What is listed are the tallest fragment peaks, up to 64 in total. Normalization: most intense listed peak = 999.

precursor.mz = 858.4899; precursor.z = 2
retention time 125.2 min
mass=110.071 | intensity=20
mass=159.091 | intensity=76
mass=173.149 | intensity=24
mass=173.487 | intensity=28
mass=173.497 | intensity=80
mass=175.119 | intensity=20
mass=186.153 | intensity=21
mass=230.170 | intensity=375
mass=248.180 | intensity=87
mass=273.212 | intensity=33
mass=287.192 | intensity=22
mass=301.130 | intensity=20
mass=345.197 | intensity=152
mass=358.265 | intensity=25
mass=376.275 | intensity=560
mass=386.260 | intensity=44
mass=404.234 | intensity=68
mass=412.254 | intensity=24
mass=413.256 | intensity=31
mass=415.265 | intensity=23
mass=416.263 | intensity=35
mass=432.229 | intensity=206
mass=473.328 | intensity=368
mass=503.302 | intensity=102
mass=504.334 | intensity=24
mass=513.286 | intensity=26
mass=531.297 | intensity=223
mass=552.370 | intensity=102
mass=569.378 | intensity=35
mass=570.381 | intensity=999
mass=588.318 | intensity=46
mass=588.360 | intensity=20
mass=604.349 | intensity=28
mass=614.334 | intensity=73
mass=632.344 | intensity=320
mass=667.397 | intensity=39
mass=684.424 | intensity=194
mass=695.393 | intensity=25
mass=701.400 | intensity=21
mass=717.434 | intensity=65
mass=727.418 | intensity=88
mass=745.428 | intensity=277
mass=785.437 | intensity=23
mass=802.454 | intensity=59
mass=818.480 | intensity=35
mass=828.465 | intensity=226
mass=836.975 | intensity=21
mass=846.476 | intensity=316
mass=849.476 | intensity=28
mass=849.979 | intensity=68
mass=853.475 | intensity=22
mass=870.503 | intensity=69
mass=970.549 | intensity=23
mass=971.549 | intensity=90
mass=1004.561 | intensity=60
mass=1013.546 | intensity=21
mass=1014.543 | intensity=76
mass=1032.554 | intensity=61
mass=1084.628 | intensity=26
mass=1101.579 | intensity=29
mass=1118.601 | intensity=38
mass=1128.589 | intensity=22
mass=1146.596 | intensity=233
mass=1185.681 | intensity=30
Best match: (+229.16)-DSVTLTWNPPK(+229.16) 99%
Modifications: a TMT 6/10/11-plex tag on the N-terminus and a TMT 6/10/11-plex tag on K11; Molecular formula: C73[13C]8H128N16[15N]2O22; Intensity explained: 87%; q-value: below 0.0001; Order not shown by the fragments: none
Ions assigned: y3 at 570.381, y1 at 376.275, whole tag at 230.170, y2 at 473.328, b4 at 632.344, b6 at 846.476, b5 at 745.428, b8 at 1146.596, b6-H2O at 828.465, b3 at 531.297, b2 at 432.229, y4 at 684.424, b1 at 345.197, y3-H2O at 552.370, a3 at 503.302, y6 at 971.549, b5-H2O at 727.418, b7-H2O at 1014.543, imm(W) at 159.091, b4-H2O at 614.334, y5 at 870.503, a2 at 404.234, parent-NH3++ at 849.979, a5 at 717.434, b7 at 1032.554, a7 at 1004.561, y4-NH3 at 667.397, a8 at 1118.601, a6 at 818.480, y8 at 1185.681, a4 at 604.349, parent-H2O++ at 849.476, y7 at 1084.628, b3-H2O at 513.286, y1-H2O at 358.265, b8-H2O at 1128.589, y5-NH3 at 853.475, int WN at 301.130

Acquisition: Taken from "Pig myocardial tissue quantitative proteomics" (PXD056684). This one is from Sus scrofa domesticus. Experimental condition: strain: Large White; material: myocardial tissue. The enzyme used for digestion was trypsin. Instrument used: Orbitrap Fusion. Fragmentation used: HCD.